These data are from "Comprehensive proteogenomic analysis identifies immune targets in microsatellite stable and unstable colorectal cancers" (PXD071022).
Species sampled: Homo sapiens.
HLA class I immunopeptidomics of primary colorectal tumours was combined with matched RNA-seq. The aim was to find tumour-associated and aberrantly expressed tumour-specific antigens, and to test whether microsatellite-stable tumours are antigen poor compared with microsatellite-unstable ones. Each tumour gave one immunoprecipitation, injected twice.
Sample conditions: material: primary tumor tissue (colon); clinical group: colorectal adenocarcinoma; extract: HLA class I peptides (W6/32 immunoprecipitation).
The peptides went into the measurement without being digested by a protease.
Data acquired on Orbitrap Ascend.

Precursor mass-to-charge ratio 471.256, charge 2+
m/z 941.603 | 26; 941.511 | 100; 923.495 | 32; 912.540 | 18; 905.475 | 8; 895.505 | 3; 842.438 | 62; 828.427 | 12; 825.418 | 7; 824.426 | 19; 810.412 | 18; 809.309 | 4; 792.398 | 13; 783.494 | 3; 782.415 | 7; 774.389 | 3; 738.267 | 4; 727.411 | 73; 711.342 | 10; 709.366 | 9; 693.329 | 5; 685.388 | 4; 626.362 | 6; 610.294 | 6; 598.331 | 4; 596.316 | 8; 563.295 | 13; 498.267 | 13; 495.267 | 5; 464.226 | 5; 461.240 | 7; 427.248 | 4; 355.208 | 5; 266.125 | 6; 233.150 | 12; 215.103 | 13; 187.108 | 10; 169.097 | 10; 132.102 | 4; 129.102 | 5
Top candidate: VDTKHQTL
Certainty: 0.99
Other candidates: none close
Share of listed intensity explained: 67% | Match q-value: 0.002 | Residues the ladder does not order: H5-Q6
Ion assignments: y1 = 132.10; y2 = 233.15; y4 = 498.27; y5 = 626.36; y6 = 727.41; y7 = 842.44; b2 = 215.10; b6 = 709.37; b7 = 810.41; y7-18 = 824.43; y7-17 = 825.42; b5-18 = 563.30; b7-18 = 792.40; a2 = 187.11; a7 = 782.42; p = 941.51; internal HQ = 266.13; internal TKHQ = 495.27